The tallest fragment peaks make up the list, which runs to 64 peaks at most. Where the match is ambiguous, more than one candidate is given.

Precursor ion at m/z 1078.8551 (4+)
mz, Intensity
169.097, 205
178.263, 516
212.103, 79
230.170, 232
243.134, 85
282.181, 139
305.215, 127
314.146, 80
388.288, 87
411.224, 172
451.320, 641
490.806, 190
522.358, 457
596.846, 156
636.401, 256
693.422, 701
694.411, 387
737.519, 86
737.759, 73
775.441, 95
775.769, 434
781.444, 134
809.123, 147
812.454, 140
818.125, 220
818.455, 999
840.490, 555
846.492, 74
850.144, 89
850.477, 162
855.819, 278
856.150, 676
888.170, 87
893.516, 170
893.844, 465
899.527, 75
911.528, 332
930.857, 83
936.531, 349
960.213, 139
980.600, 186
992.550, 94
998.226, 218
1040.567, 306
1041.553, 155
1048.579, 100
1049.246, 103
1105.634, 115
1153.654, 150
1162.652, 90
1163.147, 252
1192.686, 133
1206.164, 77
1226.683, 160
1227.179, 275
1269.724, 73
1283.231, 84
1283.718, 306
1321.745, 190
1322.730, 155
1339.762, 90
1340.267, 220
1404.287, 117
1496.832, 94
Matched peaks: [(451.320, "y_1+"), (522.358, "y_2+"), (636.401, "y_3+"), (693.422, "y_4+"), (840.490, "y_5+"), (911.528, "y_6+"), (1040.567, "y_7+"), (1153.654, "y_8+"), (1321.745, "y_10+"), (737.519, "b_1+"), (980.600, "b_3+"), (490.806, "b_3++"), (1162.652, "b_13++"), (775.441, "b_13+++"), (1226.683, "b_14++"), (818.125, "b_14+++"), (1283.231, "b_15++"), (855.819, "b_15+++"), (1339.762, "b_16++"), (893.516, "b_16+++"), (282.181, "PAL internal"), (314.146, "QAN internal"), (411.224, "PALE internal"), (305.215, "intact tag"), (856.150, "b_15+++ 13C"), (893.844, "b_16+++ 13C"), (1227.179, "b_14++ 13C"), (1340.267, "b_16++ 13C")]
Assignment: [+304.2071]-K[+304.2071]ENPNANK[+304.2071]GTLEDQIIQANPALEAFGNAK[+304.2071]
Confidence in the match: 99%
Calculated mass: 4311.3969 Da
Mass error: -1.3 ppm
Intensity explained: 52%
Source protein: Myosin-6 (Myh6, Q02566)
Order not shown by the fragments: E2-N3, P4-D13, Q17-N19, P20-A21

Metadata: The sample under study is from Mus musculus. Sample conditions: material: heart. The peptides result from digestion with trypsin. Data were collected with HCD fragmentation on Orbitrap Fusion Lumos.